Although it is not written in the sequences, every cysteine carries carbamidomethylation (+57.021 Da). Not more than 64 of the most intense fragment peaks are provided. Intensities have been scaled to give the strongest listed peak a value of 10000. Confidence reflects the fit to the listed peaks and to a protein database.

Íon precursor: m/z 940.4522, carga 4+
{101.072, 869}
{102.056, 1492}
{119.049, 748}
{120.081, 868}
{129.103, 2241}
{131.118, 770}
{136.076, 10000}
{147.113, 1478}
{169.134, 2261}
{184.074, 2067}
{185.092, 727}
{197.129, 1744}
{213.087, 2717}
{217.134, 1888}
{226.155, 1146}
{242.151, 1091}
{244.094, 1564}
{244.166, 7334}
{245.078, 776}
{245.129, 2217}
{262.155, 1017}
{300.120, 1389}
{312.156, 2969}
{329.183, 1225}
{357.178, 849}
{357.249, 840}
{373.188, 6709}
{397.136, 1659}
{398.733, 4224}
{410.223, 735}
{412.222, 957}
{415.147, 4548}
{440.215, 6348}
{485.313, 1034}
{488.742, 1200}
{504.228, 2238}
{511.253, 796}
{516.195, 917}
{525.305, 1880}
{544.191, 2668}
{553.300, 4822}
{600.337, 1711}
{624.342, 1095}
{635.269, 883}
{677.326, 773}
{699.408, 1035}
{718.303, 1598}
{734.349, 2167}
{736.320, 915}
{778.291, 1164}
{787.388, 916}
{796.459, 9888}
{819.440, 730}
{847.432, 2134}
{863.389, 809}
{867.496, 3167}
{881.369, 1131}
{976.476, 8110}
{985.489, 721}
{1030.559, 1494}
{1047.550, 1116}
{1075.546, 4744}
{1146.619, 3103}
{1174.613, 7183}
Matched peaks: 147.113: y1 +K; 244.166: y2 +P; 357.249: y3 +I; 485.313: y4 +Q; 600.337: y5 +D; 699.408: y6 +V; 796.459: y7 +P; 398.733: y7 2+; 867.496: y8 +A; 1030.559: y9 +Y; 677.326: b5; 734.349: b6 +G; 847.432: b7 +I; 976.476: b8 +E; 488.742: b8 2+; 1075.546: b9 +V; 1174.613: b10 +V; 129.103: y1-H2O; 226.155: y2-H2O; 819.440: a7; 1047.550: a9; 1146.619: a10; 169.134: internal VP-CO; 185.092: internal PD-CO; 197.129: internal VP; 213.087: internal PD; 217.134: internal PF-CO; 242.151: internal QI; 244.094: internal DQ; 245.078: internal DE; 245.129: internal PF; 300.120: internal PDS; 312.156: internal PVD; 357.178: internal DQI; 373.188: internal PFQ; 415.147: internal PDSD; 440.215: internal PVDQ; 504.228: internal PFQM; 544.191: internal PDSDE; 553.300: internal PVDQI; 635.269: internal PFQMM; 736.320: internal PFQMMT; 101.072: imm. Q; 102.056: imm. E; 120.081: imm. F; 136.076: imm. Y
Interpretation: YRDELGIEVVPFQMMTYLPDSDEYAPVDQIPK
Probability correct: 99%
Calculated mass: 3757.7896 Da; Precursor error: -2.6 ppm; Share of listed intensity explained: 86%; Bond coverage: 15 of 31; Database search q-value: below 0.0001; Organism: Neurospora crassa; Observed mass: 3757.780 Da; Order not fixed by the main ion series: Y1-L5, P11-E23

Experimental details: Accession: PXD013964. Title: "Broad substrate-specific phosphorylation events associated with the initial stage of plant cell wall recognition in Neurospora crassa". Material from Neurospora crassa was analysed. Conditions of this sample: strain: FGSC 2489; genotype: wild type; medium: Vogel's salts, pre-grown on 2% sucrose; treatment: D-xylose; dose: 2 mM; time: 2 minute. Digestion protease: trypsin. Acquired on Q Exactive.